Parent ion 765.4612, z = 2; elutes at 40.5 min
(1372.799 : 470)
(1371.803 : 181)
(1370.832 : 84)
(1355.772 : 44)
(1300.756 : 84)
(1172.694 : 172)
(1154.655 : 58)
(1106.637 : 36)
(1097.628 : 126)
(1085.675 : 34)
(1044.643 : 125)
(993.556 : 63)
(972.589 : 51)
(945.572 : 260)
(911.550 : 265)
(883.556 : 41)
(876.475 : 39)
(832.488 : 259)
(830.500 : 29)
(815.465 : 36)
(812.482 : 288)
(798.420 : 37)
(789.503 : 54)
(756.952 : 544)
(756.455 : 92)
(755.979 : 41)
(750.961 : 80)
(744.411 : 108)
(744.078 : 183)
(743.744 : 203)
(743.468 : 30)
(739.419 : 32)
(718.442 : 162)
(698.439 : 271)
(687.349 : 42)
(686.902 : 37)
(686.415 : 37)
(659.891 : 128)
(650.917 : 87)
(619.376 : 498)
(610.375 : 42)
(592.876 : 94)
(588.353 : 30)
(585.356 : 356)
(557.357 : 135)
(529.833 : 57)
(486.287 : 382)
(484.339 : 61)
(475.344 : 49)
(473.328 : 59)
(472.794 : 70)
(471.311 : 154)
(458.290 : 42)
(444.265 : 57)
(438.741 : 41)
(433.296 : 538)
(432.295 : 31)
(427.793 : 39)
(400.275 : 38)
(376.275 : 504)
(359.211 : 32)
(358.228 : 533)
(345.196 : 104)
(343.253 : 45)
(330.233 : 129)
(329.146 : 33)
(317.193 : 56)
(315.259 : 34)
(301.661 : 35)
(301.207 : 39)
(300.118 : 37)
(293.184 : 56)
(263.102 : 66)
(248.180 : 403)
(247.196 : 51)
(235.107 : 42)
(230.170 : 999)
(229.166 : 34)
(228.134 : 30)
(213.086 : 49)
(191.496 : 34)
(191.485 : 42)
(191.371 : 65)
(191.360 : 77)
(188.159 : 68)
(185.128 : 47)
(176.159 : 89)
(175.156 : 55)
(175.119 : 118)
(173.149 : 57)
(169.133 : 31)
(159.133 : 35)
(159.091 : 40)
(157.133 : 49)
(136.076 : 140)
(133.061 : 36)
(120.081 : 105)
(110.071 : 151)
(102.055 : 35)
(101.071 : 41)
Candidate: (+229.16)-QQVLNVWGK(+229.16)
Posterior probability: 0.99
Runners-up: none in contention
Monoisotopic mass: 1528.9131 Da
Precursor mass error: -3.5 ppm
Intensity explained: 56%
Backbone bonds with an ion: 8 of 8
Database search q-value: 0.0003
Source protein: Myoglobin (MB, P68082)
Protein positions: 9-17
Neutral mass: 1528.908 Da
Termini: one end was not made by the enzyme
Marked peaks: 101.071 = immonium Q, 159.091 = immonium W, 228.134 = internal-QV, 230.170 = intact tag, 330.233 = a1+, 358.228 = b1+, 376.275 = y1+, 433.296 = y2+, 458.290 = a2+, 486.287 = b2+, 557.357 = a3+, 585.356 = b3+, 619.376 = y3+, 698.439 = b4+, 718.442 = y4+, 756.455 = precursor-H2O++, 756.952 = precursor-NH3++, 812.482 = b5+, 815.465 = y5-NH3+, 832.488 = y5+, 883.556 = a6+, 911.550 = b6+, 945.572 = y6+, 1044.643 = y7+, 1097.628 = b7+, 1154.655 = b8+, 1172.694 = y8+

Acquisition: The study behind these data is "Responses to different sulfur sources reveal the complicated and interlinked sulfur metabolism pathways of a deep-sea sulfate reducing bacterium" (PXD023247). The sample material stems from Oceanidesulfovibrio marinus. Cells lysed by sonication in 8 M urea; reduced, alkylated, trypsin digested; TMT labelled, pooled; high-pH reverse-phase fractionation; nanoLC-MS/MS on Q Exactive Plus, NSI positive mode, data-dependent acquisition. The sample: run type: fraction series; strain: CS1; material: cells. Enzymatic digestion was performed using trypsin. Acquisition: HCD on Q Exactive Plus.